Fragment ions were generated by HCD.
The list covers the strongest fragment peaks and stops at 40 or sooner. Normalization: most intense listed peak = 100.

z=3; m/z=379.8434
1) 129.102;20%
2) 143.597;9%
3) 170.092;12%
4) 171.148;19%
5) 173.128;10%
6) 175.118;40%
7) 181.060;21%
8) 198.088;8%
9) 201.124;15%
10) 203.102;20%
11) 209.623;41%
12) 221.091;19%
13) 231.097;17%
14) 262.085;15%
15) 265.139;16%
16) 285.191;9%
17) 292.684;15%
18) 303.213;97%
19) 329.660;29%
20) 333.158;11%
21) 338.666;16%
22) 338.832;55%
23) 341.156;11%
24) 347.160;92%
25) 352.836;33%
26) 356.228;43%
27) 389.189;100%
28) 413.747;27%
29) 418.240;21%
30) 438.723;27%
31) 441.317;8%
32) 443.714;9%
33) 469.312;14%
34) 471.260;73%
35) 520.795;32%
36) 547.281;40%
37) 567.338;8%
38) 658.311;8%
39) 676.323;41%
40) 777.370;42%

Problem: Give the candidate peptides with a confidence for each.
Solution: NM[Oxidation]VTEEDKR (prob. 99%)

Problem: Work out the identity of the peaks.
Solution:
175.12 y1
303.21 y2
418.24 y3
209.62 y3²⁺
547.28 y4
676.32 y5
338.67 y5²⁺
777.37 y6
389.19 y6²⁺
438.72 y7²⁺
262.09 b2
143.60 y2-NH3²⁺
265.14 y4-H2O²⁺
658.31 y5-H2O
329.66 y5-H2O²⁺
198.09 b2-CH4SO
333.16 a3
173.13 int. VT-CO
201.12 int. VT
203.10 int. TE-CO
231.10 int. TE

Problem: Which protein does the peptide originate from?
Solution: Eukaryotic initiation factor 4A-I (EIF4A1, P60842), residues 374 to 382.

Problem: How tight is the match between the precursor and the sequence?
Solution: Using the theoretical m/z of 379.8450, one obtains an error of -4.2 ppm.

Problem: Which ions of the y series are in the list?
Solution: y1, y2, y3, y4, y5, y6 and y7.

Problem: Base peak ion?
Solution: The signal at m/z 389.189 is annotated y6²⁺: the last 6 residues (TEEDKR), charge 2+.